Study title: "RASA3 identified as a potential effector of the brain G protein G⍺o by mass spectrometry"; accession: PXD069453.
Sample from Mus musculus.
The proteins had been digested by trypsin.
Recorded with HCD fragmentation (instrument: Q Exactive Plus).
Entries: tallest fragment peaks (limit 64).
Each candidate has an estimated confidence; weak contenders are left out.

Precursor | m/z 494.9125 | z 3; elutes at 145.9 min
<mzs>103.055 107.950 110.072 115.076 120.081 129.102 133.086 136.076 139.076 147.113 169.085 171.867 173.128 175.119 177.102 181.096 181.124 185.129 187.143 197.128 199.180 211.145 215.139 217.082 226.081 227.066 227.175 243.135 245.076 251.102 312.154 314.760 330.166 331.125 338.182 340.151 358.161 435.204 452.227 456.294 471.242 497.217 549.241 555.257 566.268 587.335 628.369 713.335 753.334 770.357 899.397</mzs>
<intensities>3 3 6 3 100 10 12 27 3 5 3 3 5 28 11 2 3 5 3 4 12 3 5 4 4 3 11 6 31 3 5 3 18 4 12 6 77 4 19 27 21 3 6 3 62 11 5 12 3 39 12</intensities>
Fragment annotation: imm. F (120.081), imm. Y (136.076), y1+ (175.119), int(LL-CO) (199.180), int(LE-CO) (215.139), a2+ (217.082), b2-H2O+ (227.066), int(LL) (227.175), int(LE) (243.135), b2+ (245.076), a3+ (330.166), y2+ (338.182), b3-H2O+ (340.151), b3+ (358.161), y3-NH3+ (435.204), y3+ (452.227), b4+ (471.242), y4-NH3+ (549.241), y4+ (566.268), y5+ (713.335), y6-NH3+ (753.334), y6+ (770.357), y7+ (899.397)
Candidates, best first:
* (ac)-SDLLLEGFNNYR 85%
Mods: acetylation on the N-terminus
Molecular formula: C66H99N17O22
Mass error: +0.4 ppm
Protein: Myosin-10 (Myh10, Q61879)
Residues: 297-308
Taxon: Mus musculus
Order not fixed by the main ion series: S1-D2